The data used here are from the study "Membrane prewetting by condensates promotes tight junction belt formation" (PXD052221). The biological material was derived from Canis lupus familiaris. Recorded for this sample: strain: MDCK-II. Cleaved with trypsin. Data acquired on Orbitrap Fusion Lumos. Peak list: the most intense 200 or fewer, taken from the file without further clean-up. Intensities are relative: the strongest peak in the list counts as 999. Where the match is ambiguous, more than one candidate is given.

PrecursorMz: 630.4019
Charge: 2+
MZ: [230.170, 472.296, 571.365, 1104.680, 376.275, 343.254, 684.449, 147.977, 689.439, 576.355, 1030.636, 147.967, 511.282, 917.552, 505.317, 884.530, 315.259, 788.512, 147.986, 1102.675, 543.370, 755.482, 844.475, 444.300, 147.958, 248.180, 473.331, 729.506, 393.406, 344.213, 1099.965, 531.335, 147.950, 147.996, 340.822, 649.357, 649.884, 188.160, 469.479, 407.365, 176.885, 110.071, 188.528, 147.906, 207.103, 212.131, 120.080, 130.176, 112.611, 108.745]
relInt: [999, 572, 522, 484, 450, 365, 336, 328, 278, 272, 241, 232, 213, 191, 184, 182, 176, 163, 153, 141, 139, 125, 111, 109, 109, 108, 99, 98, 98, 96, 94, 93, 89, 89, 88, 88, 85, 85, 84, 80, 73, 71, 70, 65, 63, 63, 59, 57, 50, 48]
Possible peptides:
* (tmt)-LEVLAEK(tmt) (confidence 65%)
* (tmt)-LEVIAEK(tmt) (confidence 35%)
Marked peaks (top candidate): 230.170: intact tag, 315.259: a1+, 343.254: b1+, 376.275: y1+, 444.300: a2+, 472.296: b2+, 505.317: y2+, 543.370: a3+, 571.365: b3+, 576.355: y3+, 684.449: b4+, 689.439: y4+, 755.482: b5+, 788.512: y5+, 884.530: b6+, 917.552: y6+